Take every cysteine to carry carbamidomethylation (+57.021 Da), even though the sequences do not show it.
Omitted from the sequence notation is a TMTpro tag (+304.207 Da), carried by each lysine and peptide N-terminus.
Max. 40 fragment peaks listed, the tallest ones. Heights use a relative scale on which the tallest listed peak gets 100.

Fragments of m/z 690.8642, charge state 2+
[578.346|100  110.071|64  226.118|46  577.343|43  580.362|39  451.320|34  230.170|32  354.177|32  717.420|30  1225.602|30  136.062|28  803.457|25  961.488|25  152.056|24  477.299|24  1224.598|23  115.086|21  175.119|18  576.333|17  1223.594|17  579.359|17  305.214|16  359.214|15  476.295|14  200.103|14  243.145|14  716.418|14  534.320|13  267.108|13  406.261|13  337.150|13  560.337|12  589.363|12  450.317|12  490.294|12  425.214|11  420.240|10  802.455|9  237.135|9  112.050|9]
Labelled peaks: 175.12 -> y1; 305.21 -> intact tag; 420.24 -> b1; 961.49 -> y9
Peptide candidates:
1) DQVTAGAMQR, probability 60%

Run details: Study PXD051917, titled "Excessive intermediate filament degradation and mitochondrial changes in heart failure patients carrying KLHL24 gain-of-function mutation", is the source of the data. Species sampled: Homo sapiens. The protein sample was treated with trypsin for digestion. Spectra were acquired by HCD fragmentation; the instrument was Orbitrap Exploris 480.